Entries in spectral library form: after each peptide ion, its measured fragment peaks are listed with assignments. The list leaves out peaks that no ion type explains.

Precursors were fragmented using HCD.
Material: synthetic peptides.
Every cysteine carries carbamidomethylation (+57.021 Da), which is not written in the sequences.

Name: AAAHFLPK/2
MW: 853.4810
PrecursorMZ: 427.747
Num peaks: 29
110.0714 539 imm(H)
115.0864 415 a2
120.0807 98 imm(F)
129.1020 460 y1-H2O
130.0858 143 y1-NH3
143.0814 488 b2
147.1127 347 y1
181.1083 71 int. AH-CO
209.1031 203 int. AH
211.1422 86 int. LP
226.1539 247 y2-H2O
244.1648 999 y2
285.1348 156 int. HF
321.1937 419 y5++
323.1828 166 a4
351.1781 164 b4
356.1721 352 int. AHF
356.7121 292 y6++
357.2501 294 y3
392.2305 203 y7++
398.2182 111 int. HFL
469.2542 180 int. AHFL
470.2547 225 a5
498.2444 399 b5
504.3200 140 y4
583.3379 100 a6
611.3295 378 b6
641.3797 114 y5
712.4126 117 y6
Confidence: 0.99

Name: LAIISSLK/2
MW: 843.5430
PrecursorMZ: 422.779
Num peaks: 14
129.1022 277 y1-H2O
130.0861 100 y1-NH3
147.1130 235 y1
157.1336 800 a2
185.1285 826 b2
199.1804 493 int. II-CO
201.1235 328 int. IS
227.1757 206 int. II
260.1954 117 y2
330.7195 89 y6++
434.2607 411 y4
547.3454 629 y5
660.4300 999 y6
731.4665 728 y7
Confidence: 0.99